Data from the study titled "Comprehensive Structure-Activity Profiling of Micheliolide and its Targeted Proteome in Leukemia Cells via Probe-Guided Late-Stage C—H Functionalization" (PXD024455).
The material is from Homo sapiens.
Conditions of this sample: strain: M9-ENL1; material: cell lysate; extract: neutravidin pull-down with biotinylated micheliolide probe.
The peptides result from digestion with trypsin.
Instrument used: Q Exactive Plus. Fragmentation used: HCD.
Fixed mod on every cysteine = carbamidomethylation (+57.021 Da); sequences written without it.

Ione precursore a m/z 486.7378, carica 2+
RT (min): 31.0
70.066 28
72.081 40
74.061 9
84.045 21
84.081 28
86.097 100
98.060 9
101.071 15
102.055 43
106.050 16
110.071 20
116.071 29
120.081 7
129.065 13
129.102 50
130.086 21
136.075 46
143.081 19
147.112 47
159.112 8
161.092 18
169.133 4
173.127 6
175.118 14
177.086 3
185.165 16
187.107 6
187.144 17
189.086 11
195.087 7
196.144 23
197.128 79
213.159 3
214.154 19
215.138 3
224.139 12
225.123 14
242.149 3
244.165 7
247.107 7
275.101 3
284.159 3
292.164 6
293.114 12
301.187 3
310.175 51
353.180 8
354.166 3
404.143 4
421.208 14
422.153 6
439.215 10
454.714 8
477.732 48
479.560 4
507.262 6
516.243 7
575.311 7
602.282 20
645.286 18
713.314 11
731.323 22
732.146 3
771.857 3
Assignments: 147.112 is y1, 310.175 is y2, 439.215 is y3, 602.282 is y4, 731.323 is y5, 242.149 is b2, 129.102 is y1-H2O, 130.086 is y1-NH3, 292.164 is y2-H2O, 421.208 is y3-H2O, 713.314 is y5-H2O, 224.139 is b2-H2O, 225.123 is b2-NH3, 353.180 is b3-H2O, 354.166 is b3-NH3, 516.243 is b4-H2O, 645.286 is b5-H2O, 101.071 is a1, 214.154 is a2, 477.732 is prec-H2O++, 275.101 is EY-H2O internal, 293.114 is EY internal, 404.143 is EYE-H2O internal, 422.153 is EYE internal, 84.045 is immonium E-H2O, 84.081 is immonium K-NH3, 86.097 is immonium L/I, 102.055 is immonium E, 136.075 is immonium Y
Shortlist:
- QIEYEYK 99%
Molecular formula: C45H65N9O15; Theoretical neutral mass: 971.4600 Da; Intensity explained: 59%; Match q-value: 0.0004; Protein match: Lamin-B1 (LMNB1, P20700); Location: 235-241; Protein's organism: Homo sapiens